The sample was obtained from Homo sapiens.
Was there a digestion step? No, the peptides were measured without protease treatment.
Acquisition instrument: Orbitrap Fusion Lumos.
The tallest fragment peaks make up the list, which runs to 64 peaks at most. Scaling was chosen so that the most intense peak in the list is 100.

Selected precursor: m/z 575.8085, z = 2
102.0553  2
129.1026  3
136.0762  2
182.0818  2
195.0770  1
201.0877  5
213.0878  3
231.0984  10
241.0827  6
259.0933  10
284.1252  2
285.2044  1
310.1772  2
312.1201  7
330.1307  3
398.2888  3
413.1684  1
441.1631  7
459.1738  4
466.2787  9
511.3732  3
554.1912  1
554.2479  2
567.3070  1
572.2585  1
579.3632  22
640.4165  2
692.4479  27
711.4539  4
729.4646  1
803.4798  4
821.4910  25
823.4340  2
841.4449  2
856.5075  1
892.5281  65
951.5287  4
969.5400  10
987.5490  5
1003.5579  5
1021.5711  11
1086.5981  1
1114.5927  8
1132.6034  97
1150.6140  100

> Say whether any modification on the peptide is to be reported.
No reportable modification.

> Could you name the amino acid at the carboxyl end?
Y, that is, tyrosine.

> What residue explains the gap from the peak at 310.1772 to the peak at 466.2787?
A gap of 156.1015 fits arginine (R), residue mass 156.1011.

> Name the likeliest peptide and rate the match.
EEAEIIRKY
Match confidence: 99%

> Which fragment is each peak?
[(182.0818, "y1"), (310.1772, "y2"), (466.2787, "y3"), (579.3632, "y4"), (692.4479, "y5"), (821.4910, "y6"), (892.5281, "y7"), (1021.5711, "y8"), (259.0933, "b2"), (330.1307, "b3"), (459.1738, "b4"), (572.2585, "b5"), (841.4449, "b7"), (969.5400, "b8"), (803.4798, "y6-H2O"), (1003.5579, "y8-H2O"), (241.0827, "b2-H2O"), (312.1201, "b3-H2O"), (441.1631, "b4-H2O"), (554.2479, "b5-H2O"), (823.4340, "b7-H2O"), (951.5287, "b8-H2O"), (102.0553, "a1"), (231.0984, "a2"), (1150.6140, "parent"), (201.0877, "internal EA"), (285.2044, "internal RK"), (398.2888, "internal IRK"), (511.3732, "internal IIRK"), (136.0762, "imm Y")]

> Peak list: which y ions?
y1, y2, y3, y4, y5, y6, y7 and y8.

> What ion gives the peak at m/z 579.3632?
At m/z 579.3632 the ion is y4, which denotes the last 4 residues (IRKY), charge 1+.

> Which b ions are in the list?
b2, b3, b4, b5, b7 and b8.

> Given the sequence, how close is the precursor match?
Theory gives m/z 575.8088; the error is then -0.5 ppm.